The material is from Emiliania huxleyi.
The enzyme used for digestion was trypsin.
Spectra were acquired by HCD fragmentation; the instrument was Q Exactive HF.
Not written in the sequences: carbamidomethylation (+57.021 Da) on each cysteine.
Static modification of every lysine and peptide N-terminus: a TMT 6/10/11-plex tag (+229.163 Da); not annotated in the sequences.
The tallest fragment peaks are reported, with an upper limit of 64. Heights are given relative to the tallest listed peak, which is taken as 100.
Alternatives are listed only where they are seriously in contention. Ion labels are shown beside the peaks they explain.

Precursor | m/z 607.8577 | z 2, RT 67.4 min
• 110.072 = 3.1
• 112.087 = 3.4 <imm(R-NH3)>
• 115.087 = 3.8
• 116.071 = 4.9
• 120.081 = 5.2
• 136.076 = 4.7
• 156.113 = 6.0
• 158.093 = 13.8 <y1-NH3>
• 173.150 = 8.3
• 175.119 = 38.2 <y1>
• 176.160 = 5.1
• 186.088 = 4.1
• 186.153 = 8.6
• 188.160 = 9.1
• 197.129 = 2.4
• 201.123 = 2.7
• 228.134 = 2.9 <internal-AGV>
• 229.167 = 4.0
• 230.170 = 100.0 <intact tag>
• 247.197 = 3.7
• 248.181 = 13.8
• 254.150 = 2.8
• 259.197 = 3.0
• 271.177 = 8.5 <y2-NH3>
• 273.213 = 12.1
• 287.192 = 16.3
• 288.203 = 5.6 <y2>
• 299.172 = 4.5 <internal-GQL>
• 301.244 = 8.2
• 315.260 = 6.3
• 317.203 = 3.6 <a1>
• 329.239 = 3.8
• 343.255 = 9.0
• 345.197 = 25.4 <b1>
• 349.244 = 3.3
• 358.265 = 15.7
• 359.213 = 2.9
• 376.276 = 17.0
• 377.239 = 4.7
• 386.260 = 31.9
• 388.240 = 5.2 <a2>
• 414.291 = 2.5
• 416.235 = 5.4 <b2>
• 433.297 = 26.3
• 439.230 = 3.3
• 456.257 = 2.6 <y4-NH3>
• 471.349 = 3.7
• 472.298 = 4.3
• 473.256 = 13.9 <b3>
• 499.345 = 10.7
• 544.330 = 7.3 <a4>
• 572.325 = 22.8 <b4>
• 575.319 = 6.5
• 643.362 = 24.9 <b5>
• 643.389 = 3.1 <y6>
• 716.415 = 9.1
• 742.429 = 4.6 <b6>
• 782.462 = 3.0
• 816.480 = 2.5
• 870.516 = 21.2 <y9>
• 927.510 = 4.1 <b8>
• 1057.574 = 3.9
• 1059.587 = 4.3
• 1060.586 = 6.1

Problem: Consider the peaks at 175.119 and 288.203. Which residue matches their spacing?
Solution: A residue mass of 113.084, that of leucine or isoleucine (L/I), matches the observed gap of 113.084.

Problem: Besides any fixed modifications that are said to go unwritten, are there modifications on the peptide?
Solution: None.

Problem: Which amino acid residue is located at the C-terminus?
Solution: It is arginine (R).

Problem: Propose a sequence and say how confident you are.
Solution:
1) DAGVAVGQLR (confidence 99%)

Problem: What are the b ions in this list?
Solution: b1, b2, b3, b4, b5, b6 and b8.

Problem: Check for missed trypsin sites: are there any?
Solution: The peptide contains none.